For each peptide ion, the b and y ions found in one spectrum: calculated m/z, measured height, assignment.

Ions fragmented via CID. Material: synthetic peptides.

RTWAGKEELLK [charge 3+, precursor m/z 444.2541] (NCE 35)
592.825;100 b10^2+
536.283;93 b9^2+
572.294;80 b5
515.273;73 b4
631.366;64 y5
479.741;40 b8^2+
147.113;35 y1
415.219;34 b7^2+
373.281;25 y3
502.324;23 y4
700.389;23 b6
408.745;22 y7^2+
260.197;18 y2
380.234;15 y6^2+
258.140;13 b4^2+
258.156;13 b2
816.483;12 y7
759.461;8 y6
587.827;6 y10^2+
829.432;6 b7
350.698;6 b6^2+
958.474;3 b8
887.520;2 y8
444.235;2 b3
444.263;2 y8^2+
187.144;2 y3^2+
1071.558;1 b9
316.187;1 y5^2+
1073.599;1 y9
286.651;1 b5^2+
1184.642;1 b10

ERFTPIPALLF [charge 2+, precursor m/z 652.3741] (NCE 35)
569.835;100 b10^2+
513.293;48 b9^2+
560.344;37 y5
744.404;31 b6
1025.578;24 b9
279.170;8 y2
912.494;6 b8
534.267;3 b4
456.751;3 b8^2+
1138.662;3 b10
770.481;3 y7
392.254;1 y3
841.457;1 b7
421.232;1 b7^2+
631.320;1 b5
433.219;1 b3
1018.597;1 y9
286.151;1 b2
871.529;1 y8
673.428;1 y6
463.292;1 y4
1174.698;1 y10
316.164;1 b5^2+

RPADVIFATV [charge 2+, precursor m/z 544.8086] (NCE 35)
486.269;100 b9^2+
870.483;31 b8
435.745;24 b8^2+
652.378;15 b6
219.134;13 y2
799.446;11 b7
437.239;6 y4
971.531;4 b9
400.227;3 b7^2+
290.171;3 y3
440.225;1 b4
539.294;1 b5
254.161;1 b2
326.692;1 b6^2+
649.392;1 y6
325.198;1 b3
550.324;1 y5
764.419;1 y7
835.456;1 y8
270.150;1 b5^2+
932.509;1 y9

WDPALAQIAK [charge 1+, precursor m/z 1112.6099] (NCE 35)
811.504;100 y8
895.467;22 b8
966.504;17 b9
782.383;11 b7
530.330;4 y5
654.325;4 b6
583.287;4 b5
459.293;2 y4
926.531;2 y9
643.414;1 y6

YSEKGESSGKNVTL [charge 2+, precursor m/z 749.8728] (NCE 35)
633.802;100 b12^2+
684.326;79 b13^2+
991.505;65 y10
694.304;48 b6
1053.485;42 b10
624.825;32 y12^2+
805.441;31 y8
584.267;26 b11^2+
1266.596;25 b12
781.336;20 b7
560.304;20 y11^2+
868.368;18 b8
718.409;18 y7
668.341;17 y13^2+
631.377;15 y6
508.240;12 b4
1119.600;11 y11
934.484;11 y9
925.390;10 b9
233.150;10 y2
527.246;8 b10^2+
574.356;7 y5
565.262;7 b5
380.145;7 b3
1248.643;5 y12
1167.528;5 b11
251.103;4 b2
446.261;2 y4
332.218;1 y3
496.256;1 y10^2+
1367.644;1 b13
434.688;1 b8^2+
403.224;1 y8^2+
1335.675;1 y13
391.172;1 b7^2+

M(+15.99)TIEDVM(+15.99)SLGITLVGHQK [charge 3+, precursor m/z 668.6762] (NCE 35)
650.358;100 y12^2+
821.927;52 y15^2+
878.469;41 y16^2+
576.840;23 y11^2+
757.406;21 y14^2+
928.993;12 y17^2+
782.452;10 y7
939.380;9 b8
469.252;9 y4
929.458;8 b17^2+
606.244;8 b5
533.324;6 y10^2+
852.348;6 b7
1152.674;5 y11
249.090;5 b2
865.429;5 b16^2+
699.892;5 y13^2+
568.320;5 y5
362.174;5 b3
895.536;5 y8
448.272;4 y8^2+
952.557;4 y9
681.404;3 y6
491.217;3 b4
705.312;3 b6
1052.464;3 b9
1109.485;2 b10
412.230;2 y3
341.206;1 y6^2+
235.130;1 y4^2+
1065.641;1 y10
275.171;1 y2
1398.777;1 y13
1222.569;1 b11
1299.709;1 y12

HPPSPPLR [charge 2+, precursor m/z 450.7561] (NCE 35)
382.227;100 y7^2+
666.393;14 y6
235.119;10 b2
763.446;5 y7
333.700;2 y6^2+
569.341;2 y5
482.309;1 y4
175.119;1 y1
726.393;1 b7
419.204;1 b4
285.174;1 y5^2+
385.256;1 y3
241.658;1 y4^2+
288.203;1 y2
332.172;1 b3
613.309;1 b6
516.257;1 b5
307.158;1 b6^2+
363.700;1 b7^2+

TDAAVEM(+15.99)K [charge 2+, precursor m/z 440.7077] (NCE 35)
423.191;100 y3
664.333;52 y6
522.259;29 y4
217.082;25 b2
593.296;17 y5
359.156;15 b4
288.119;14 b3
390.184;9 y7^2+
294.148;6 y2
458.225;6 b5
587.267;5 b6
332.670;3 y6^2+
147.113;3 y1
779.360;2 y7

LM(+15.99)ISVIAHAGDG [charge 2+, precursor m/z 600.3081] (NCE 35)
939.489;100 y10
562.792;90 b11^2+
826.405;67 y9
640.305;40 y7
261.127;36 b2
527.221;31 y6
374.211;23 b3
739.373;21 y8
456.184;13 y5
543.766;12 y11^2+
560.311;11 b5
461.243;8 b4
476.768;7 b9^2+
881.491;6 b8
673.395;6 b6
505.279;4 b10^2+
744.432;4 b7
441.249;4 b8^2+
1009.550;3 b10
952.528;2 b9
319.125;2 y4
191.066;1 y2
370.190;1 y8^2+
1086.525;1 y11
248.088;1 y3
470.248;1 y10^2+
1124.577;1 b11
264.114;1 y6^2+
320.656;1 y7^2+

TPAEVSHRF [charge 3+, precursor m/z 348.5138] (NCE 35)
423.217;100 y7^2+
471.743;94 y8^2+
323.177;11 y5^2+
199.108;8 b2
387.698;8 y6^2+
546.278;6 y4
459.246;5 y3
439.728;4 b8^2+
322.187;4 y2
273.643;4 y4^2+
645.347;4 y5
270.145;4 b3
399.187;4 b4
230.127;3 y3^2+
166.086;3 y1
498.256;2 b5
774.389;1 y6
361.677;1 b7^2+
585.288;1 b6
845.426;1 y7
722.347;1 b7

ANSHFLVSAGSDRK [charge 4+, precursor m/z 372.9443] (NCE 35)
435.230;100 y12^3+
473.244;57 y13^3+
360.533;40 y10^3+
360.685;40 y7^2+
410.178;14 b4
410.220;14 y8^2+
311.510;7 y9^3+
466.762;6 y9^2+
186.087;6 b2
152.111;4 y2^2+
540.296;4 y10^2+
406.219;3 y11^3+
281.651;3 y5^2+
317.169;3 y6^2+
273.815;3 y8^3+
169.096;3 y4^3+
303.214;2 y2
240.793;2 y7^3+
562.294;2 y5
418.241;2 y3
593.778;1 b12^2+
335.669;1 b6^2+
608.825;1 y11^2+
147.113;1 y1
279.127;1 b5^2+
505.273;1 y4
769.399;1 b7
385.203;1 b7^2+
253.140;1 y4^2+
448.221;1 b13^3+
670.331;1 b6
209.624;1 y3^2+
492.749;1 b10^2+
557.247;1 b5
633.331;1 y6
464.238;1 b9^2+
652.341;1 y12^2+
536.265;1 b11^2+
205.593;1 b4^2+
720.363;1 y7
188.103;1 y5^3+
211.782;1 y6^3+
709.363;1 y13^2+
984.490;1 b10
856.431;1 b8

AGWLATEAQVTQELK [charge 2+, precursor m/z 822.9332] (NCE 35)
800.394;100 b8
916.510;80 y8
845.473;78 y7
618.346;75 y5
1146.600;67 y10
1217.637;56 y11
1027.521;52 b10
1045.552;48 y9
1128.568;45 b11
1498.754;45 b14
717.414;40 y6
1256.627;38 b12
758.904;38 y13^2+
729.357;36 b7
1385.670;26 b13
517.298;24 y4
928.452;24 b9
389.239;23 y3
499.266;20 b5
600.314;19 b6
428.229;18 b4
260.197;14 y2
787.415;14 y14^2+
665.864;7 y12^2+
1516.801;7 y13
315.145;7 b3
1330.721;6 y12
423.240;3 y7^2+
609.322;2 y11^2+
523.280;1 y9^2+